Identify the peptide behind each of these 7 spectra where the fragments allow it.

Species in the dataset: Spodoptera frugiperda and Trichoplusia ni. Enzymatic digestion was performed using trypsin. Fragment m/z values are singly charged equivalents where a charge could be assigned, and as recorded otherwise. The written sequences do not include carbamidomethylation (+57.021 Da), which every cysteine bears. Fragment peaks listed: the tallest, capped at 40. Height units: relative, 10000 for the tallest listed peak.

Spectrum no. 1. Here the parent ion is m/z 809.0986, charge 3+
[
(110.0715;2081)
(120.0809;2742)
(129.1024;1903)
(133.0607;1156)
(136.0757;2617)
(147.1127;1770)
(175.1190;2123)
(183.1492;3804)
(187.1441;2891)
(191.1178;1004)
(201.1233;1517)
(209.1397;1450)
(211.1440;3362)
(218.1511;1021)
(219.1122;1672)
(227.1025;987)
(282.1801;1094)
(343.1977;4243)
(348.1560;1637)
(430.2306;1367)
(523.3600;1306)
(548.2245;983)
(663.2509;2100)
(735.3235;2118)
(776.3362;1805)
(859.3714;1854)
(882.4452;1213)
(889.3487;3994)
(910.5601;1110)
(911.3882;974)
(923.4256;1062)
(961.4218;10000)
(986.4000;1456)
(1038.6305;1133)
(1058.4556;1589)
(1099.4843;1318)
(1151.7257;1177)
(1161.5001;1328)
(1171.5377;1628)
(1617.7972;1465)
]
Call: ISVDTLKPALLLAEPESTQEDR
Match probability: 50%
Other possibilities: ISVDTIKPALLLAEPESTQEDR [40%]
The I/L forms fit the peaks equally well.
Peaks accounted for (top candidate): 175.1190 is y1+, 201.1233 is b2+, 282.1801 is b3-H2O+, 735.3235 is y6+, 961.4218 is y8+, 1161.5001 is y10+

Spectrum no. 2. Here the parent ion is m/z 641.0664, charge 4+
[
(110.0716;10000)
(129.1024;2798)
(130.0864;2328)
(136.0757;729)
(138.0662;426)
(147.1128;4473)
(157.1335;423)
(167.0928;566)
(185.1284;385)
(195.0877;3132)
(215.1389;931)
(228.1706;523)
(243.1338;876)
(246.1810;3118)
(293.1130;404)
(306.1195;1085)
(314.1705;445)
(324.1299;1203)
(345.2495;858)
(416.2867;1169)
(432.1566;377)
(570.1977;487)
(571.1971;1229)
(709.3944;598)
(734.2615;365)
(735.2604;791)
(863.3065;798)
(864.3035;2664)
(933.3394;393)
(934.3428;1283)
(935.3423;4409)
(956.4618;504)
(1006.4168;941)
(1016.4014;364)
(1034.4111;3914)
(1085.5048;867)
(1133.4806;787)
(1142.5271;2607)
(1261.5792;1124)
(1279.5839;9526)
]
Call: LEALATAVSSHTAAM[+15.9949]QHDGAAHLDK
Match probability: 60%
Other possibilities: none
Peaks accounted for: 110.0716 is immonium H, 129.1024 is y1-H2O+, 130.0864 is y1-NH3+, 147.1128 is y1+, 215.1389 is a2+, 243.1338 is b2+, 314.1705 is b3+, 1085.5048 is b22-NH3++

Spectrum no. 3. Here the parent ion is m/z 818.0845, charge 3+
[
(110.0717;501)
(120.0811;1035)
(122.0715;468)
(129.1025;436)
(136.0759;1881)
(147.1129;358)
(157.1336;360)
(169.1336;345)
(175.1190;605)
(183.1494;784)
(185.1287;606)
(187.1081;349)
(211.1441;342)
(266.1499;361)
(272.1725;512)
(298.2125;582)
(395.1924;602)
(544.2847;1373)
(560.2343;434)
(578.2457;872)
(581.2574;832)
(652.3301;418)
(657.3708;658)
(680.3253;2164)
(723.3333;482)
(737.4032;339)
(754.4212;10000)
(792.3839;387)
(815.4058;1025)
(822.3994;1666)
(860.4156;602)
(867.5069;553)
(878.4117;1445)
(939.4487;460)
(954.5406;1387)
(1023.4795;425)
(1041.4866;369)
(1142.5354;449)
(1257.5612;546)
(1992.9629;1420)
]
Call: AAPPAEGEVPTYTDVSIPLGSQPR
Match probability: 90%
Other possibilities: none
Calculated monoisotopic mass: 2451.2282 Da
Share of listed intensity explained: 61%
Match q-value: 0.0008
Peaks accounted for: 136.0759 is immonium Y, 175.1190 is y1+, 183.1494 is internal-IP-CO, 187.1081 is internal-VS, 211.1441 is internal-IP, 266.1499 is internal-APP, 272.1725 is y2+, 395.1924 is internal-PPAE, 544.2847 is y5+, 578.2457 is internal-PTYTD, 581.2574 is internal-PPAEGE, 657.3708 is y6+, 723.3333 is b8+, 737.4032 is y7-NH3+, 754.4212 is y7+, 822.3994 is b9+, 867.5069 is y8+, 954.5406 is y9+

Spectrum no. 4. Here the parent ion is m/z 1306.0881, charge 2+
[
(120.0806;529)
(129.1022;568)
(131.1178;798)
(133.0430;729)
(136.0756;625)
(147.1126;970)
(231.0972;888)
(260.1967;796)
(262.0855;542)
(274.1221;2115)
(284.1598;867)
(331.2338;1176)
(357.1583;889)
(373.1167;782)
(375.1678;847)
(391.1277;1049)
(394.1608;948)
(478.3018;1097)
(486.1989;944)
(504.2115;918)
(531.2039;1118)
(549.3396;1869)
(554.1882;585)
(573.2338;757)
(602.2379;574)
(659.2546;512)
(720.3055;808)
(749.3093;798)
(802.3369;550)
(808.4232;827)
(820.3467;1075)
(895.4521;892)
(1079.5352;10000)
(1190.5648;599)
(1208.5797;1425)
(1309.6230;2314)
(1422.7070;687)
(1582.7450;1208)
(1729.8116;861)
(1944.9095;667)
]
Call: LCTEYAGSFCLTEPSSGSDAFALK
Match probability: 99%
Other possibilities: none
Calculated monoisotopic mass: 2610.1618 Da
Share of listed intensity explained: 87%
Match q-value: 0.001
Peaks accounted for: 120.0806 is immonium F, 129.1022 is y1-H2O+, 133.0430 is immonium C(cam), 136.0756 is immonium Y, 147.1126 is y1+, 231.0972 is internal-TE, 260.1967 is y2+, 262.0855 is internal-CT, 274.1221 is b2+, 331.2338 is y3+, 357.1583 is b3-H2O+, 373.1167 is internal-CTE-H2O, 375.1678 is b3+, 391.1277 is internal-CTE, 394.1608 is internal-TEY, 478.3018 is y4+, 486.1989 is b4-H2O+, 504.2115 is b4+, 531.2039 is internal-PSSGSD, 549.3396 is y5+, 554.1882 is internal-CTEY, 720.3055 is b6-H2O+, 808.4232 is y8+, 895.4521 is y9+, 1079.5352 is y11+, 1190.5648 is y12-H2O+, 1208.5797 is y12+, 1309.6230 is y13+, 1422.7070 is y14+, 1582.7450 is y15+, 1729.8116 is y16+, 1944.9095 is y19+

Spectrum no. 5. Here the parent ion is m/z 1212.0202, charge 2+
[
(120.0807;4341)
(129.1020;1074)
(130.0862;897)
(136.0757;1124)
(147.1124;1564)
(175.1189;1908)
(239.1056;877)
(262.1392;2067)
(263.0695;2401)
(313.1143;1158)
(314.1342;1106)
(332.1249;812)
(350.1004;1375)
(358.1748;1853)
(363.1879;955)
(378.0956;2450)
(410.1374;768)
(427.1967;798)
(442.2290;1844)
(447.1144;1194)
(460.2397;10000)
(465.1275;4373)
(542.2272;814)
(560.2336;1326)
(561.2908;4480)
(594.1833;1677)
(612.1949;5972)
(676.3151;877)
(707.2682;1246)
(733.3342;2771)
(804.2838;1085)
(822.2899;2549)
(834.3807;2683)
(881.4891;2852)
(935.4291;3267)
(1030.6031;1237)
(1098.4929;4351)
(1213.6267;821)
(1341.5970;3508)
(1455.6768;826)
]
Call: [-17.0265]-QVFSDM[+15.9949]DFLGWYTTGDTPTDK
Match probability: 99%
Other possibilities: none
Calculated monoisotopic mass: 2422.0311 Da
Share of listed intensity explained: 78%
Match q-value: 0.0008
Peaks accounted for: 120.0807 is immonium F, 129.1020 is y1-H2O+, 130.0862 is y1-NH3+, 136.0757 is immonium Y, 147.1124 is y1+, 262.1392 is y2+, 263.0695 is internal-DM[+15.9949], 314.1342 is internal-DTP, 350.1004 is internal-SDM[+15.9949], 358.1748 is b3+, 363.1879 is y3+, 378.0956 is internal-DM[+15.9949]D, 410.1374 is internal-M[+15.9949]DF, 427.1967 is b4-H2O+, 442.2290 is y4-H2O+, 460.2397 is y4+, 465.1275 is internal-SDM[+15.9949]D, 542.2272 is b5-H2O+, 560.2336 is b5+, 561.2908 is y5+, 676.3151 is y6+, 707.2682 is b6+, 733.3342 is y7+, 804.2838 is b7-H2O+, 822.2899 is b7+, 834.3807 is y8+, 935.4291 is y9+, 1098.4929 is y10+, 1341.5970 is y12+

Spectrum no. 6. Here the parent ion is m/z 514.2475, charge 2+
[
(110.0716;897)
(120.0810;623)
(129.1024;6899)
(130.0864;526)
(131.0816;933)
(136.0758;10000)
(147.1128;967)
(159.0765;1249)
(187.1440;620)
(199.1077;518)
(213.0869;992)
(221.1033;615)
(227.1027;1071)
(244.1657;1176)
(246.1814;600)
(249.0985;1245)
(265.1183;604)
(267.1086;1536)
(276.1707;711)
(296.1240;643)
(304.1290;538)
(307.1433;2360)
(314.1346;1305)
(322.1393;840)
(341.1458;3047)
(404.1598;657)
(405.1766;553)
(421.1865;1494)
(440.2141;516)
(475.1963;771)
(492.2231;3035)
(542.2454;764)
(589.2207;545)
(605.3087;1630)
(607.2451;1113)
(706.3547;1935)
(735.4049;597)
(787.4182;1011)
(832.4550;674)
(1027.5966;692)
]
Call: TGYTIANCK
Match probability: 99%
Other possibilities: none
Calculated monoisotopic mass: 1026.4804 Da
Share of listed intensity explained: 62%
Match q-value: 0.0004
Peaks accounted for: 129.1024 is y1-H2O+, 130.0864 is y1-NH3+, 131.0816 is a2+, 136.0758 is immonium Y, 147.1128 is y1+, 159.0765 is b2+, 265.1183 is internal-YT, 304.1290 is b3-H2O+, 307.1433 is y2+, 322.1393 is b3+, 404.1598 is y3-NH3+, 405.1766 is b4-H2O+, 421.1865 is y3+, 475.1963 is y4-NH3+, 492.2231 is y4+, 605.3087 is y5+, 706.3547 is y6+

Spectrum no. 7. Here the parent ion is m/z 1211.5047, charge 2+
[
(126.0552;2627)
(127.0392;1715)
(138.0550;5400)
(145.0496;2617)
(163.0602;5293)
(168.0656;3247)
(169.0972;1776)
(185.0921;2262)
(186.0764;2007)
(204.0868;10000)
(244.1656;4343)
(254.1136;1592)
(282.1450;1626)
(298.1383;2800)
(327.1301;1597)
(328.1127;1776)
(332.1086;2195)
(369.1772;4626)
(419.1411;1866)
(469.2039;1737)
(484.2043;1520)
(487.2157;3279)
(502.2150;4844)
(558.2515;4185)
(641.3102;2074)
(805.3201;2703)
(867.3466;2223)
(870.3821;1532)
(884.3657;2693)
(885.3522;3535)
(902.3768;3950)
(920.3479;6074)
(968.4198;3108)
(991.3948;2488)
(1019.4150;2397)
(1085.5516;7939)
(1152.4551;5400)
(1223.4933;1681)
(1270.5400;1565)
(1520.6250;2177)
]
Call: ENTPSSSQAPAEAPTTSDSTDDVD
Match probability: 60%
Other possibilities: none
Peaks accounted for: 327.1301 is b3-H2O+, 328.1127 is b3-NH3+, 885.3522 is b9-NH3+, 1152.4551 is y11+, 1223.4933 is y12+, 1520.6250 is y15+